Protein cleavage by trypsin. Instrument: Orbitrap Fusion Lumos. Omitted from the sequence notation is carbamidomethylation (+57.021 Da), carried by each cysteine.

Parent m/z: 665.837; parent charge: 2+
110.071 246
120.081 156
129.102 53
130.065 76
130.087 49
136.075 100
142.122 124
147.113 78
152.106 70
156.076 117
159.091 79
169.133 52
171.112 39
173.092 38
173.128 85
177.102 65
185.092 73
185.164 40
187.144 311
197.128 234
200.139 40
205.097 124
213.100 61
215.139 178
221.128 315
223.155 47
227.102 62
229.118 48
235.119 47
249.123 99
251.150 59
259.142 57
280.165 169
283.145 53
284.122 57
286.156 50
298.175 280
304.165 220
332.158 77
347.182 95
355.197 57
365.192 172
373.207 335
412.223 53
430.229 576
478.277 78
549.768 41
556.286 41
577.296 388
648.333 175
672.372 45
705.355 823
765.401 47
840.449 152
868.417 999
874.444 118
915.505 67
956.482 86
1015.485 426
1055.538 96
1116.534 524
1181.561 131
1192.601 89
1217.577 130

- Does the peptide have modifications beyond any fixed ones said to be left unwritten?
  No modifications to list.

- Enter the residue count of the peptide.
  Length: 12 residues.

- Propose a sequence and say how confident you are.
  LTTFYGAFGPEK (confidence 99%)

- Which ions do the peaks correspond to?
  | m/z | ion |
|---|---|
| 868.42 | y8 |
| 705.36 | y7 |
| 430.23 | y4 |
| 1116.53 | y10 |
| 1015.49 | y9 |
| 577.30 | y5 |
| 373.21 | y3 |
| 221.13 | internal TF-CO |
| 187.14 | a2 |
| 298.18 | b3-H2O |
| 197.13 | b2-H2O |
| 215.14 | b2 |
| 648.33 | y6 |
| 120.08 | F immonium |
| 1217.58 | y11 |
| 205.10 | internal FG |
| 136.08 | Y immonium |
| 249.12 | internal TF |
| 147.11 | y1 |
| 177.10 | internal FG-CO |
| 227.10 | internal PE |
| 284.12 | internal GPE |
| 355.20 | y3-H2O |
| 129.10 | y1-H2O |
| 412.22 | y4-H2O |
| 130.09 | y1-NH3 |
| 549.77 | y10-H2O 2+ |

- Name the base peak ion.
  The peak at m/z 868.417 is assigned to y8, which represents the last 8 residues (YGAFGPEK), charge 1+.